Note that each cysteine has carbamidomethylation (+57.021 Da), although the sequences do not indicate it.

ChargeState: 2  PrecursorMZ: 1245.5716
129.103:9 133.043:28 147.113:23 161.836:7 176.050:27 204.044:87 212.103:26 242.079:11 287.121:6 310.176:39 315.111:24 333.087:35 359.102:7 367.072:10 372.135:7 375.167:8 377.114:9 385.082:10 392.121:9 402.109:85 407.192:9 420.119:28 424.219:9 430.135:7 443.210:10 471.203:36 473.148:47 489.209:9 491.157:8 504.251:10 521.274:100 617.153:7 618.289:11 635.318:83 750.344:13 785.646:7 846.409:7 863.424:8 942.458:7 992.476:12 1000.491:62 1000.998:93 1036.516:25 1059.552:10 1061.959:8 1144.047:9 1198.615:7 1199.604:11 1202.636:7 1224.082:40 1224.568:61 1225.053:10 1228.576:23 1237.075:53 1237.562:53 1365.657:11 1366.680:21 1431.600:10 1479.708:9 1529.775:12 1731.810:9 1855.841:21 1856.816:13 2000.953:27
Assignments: y(1)-H2O 129.103 | C(cam) immonium 133.043 | y(1) 147.113 | a(1) 176.050 | b(1) 204.044 | NP internal 212.103 | y(2) 310.176 | PGC internal 315.111 | b(2) 333.087 | PGCG internal 372.135 | PNY internal 375.167 | a(3) 392.121 | b(3)-H2O 402.109 | y(3)-NH3 407.192 | b(3) 420.119 | y(3) 424.219 | PGCGV internal 471.203 | b(4)-H2O 473.148 | NPNY internal 489.209 | b(4) 491.157 | y(4)-NH3 504.251 | y(4) 521.274 | y(5)-NH3 618.289 | y(5) 635.318 | y(6) 750.344 | y(7)-NH3 846.409 | y(7) 863.424 | y(17)²⁺ 1000.491 | y(17)²⁺ iso1 1000.998 | y(9) 1059.552 | y(20)²⁺ 1144.047 | y(10)-NH3 1198.615 | b(12) 1431.600 | y(12) 1529.775 | b(16) 1855.841
Likeliest peptide: (+43.01)-CESAPGCGVWQRPVIDNPNYK, probable, 90%
PTMs: carbamylation on the N-terminus
Elemental formula: C106H160N32O34S2
Calculated monoisotopic mass: 2489.1216 Da
Mass error: +2.8 ppm
Share of listed intensity explained: 67%
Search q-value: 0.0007
Measured neutral mass: 2489.129 Da
Order taken from the database: P5-V9, W10-R12, P13-V14

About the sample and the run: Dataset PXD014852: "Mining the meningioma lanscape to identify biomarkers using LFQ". The sample under study is from Homo sapiens. Sample conditions: material: brain tumor tissue; clinical group: meningioma. Digestion protease: trypsin. For these measurements the instrument was Q Exactive and fragmentation was done by HCD.